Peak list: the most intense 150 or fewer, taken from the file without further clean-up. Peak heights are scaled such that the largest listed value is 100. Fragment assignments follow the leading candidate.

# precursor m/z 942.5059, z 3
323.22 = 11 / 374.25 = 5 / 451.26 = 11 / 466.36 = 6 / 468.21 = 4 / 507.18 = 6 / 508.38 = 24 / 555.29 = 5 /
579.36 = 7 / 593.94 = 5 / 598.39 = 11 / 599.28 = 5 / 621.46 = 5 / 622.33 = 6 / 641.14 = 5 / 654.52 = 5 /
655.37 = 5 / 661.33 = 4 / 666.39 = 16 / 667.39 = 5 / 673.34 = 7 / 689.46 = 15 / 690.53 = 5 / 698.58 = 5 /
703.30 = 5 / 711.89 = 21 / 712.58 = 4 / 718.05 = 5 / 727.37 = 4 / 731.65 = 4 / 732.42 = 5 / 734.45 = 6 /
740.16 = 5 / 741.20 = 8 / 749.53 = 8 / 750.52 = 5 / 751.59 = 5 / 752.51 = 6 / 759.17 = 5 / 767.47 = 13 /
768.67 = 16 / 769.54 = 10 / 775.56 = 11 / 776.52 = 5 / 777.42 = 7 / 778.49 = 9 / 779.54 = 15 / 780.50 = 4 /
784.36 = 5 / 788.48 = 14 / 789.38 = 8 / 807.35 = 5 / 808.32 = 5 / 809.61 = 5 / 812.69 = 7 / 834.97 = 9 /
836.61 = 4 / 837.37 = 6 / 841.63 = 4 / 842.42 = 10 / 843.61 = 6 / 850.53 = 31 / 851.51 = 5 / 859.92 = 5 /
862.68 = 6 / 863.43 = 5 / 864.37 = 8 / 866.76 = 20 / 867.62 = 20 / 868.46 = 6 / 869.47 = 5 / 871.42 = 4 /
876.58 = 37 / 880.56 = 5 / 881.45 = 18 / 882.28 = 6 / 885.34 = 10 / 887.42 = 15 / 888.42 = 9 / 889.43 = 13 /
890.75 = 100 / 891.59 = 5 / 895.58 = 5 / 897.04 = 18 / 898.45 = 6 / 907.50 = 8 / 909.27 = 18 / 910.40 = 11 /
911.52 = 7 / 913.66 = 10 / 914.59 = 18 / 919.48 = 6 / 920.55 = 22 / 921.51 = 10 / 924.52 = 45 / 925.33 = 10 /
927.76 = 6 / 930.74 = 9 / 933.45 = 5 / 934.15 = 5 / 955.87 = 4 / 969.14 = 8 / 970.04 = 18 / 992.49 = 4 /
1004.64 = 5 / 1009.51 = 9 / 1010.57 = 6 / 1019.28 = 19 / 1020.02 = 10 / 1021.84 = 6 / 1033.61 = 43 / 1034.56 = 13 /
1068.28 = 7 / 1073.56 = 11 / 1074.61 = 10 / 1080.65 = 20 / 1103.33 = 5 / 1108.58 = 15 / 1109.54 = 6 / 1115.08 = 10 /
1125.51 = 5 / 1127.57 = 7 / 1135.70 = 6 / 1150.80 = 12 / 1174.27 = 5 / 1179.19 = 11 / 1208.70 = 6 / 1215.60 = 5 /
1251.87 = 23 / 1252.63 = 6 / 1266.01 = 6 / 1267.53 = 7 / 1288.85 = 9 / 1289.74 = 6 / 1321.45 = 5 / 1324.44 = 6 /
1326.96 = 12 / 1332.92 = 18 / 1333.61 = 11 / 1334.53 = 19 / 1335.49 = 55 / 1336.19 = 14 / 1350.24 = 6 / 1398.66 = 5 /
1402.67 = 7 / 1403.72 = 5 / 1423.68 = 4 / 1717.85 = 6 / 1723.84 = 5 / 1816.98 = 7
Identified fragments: 451.26 = y1 | 508.38 = y2 | 579.36 = y3 | 666.39 = y4 | 767.47 = y5 | 881.45 = y6 | 1009.51 = y7 | 1108.58 = y8 | 897.04 = y14(2+) | 807.35 = b5 | 920.55 = b6 | 1033.61 = b7 | 1717.85 = b13 | 1816.98 = b14 | 909.27 = b14(2+) | 1080.65 = b17(2+) | 749.53 = y5-18 | 992.49 = y7-17 | 850.53 = b13-18(2+) | 1115.08 = b18-18(2+) | 1150.80 = b19-18(2+) | 1179.19 = b20-18(2+) | 667.39 = y4 iso1 | 750.52 = y5-18 iso1 | 882.28 = y6 iso1 | 921.51 = b6 iso1 | 1010.57 = y7 iso1 | 1034.56 = b7 iso1 | 1109.54 = y8 iso1
Plausible peptides:
1) [+304.2071]-SAENTILPEEETVVQNTSAGK[+304.2071]: 99%
Modified residues: a TMTpro tag on the N-terminus and a TMTpro tag on K21 | Formula: C108[13C]14H203N27[15N]4O44 | Precursor error: +0.3 ppm | Matched intensity: 25% | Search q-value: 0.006 | Protein match: Kinesin-like protein KIF14 (KIF14, Q15058) | Position in protein: 329-349 | Taxon: Homo sapiens | Residues the ladder does not order: S1-T5, P8-V13

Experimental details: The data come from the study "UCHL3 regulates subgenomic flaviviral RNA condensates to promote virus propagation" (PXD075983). The material is from Homo sapiens. Digested with trypsin. Data were collected with CID fragmentation on Q Exactive HF. MS2 resolution: low (0.5 m/z tolerance).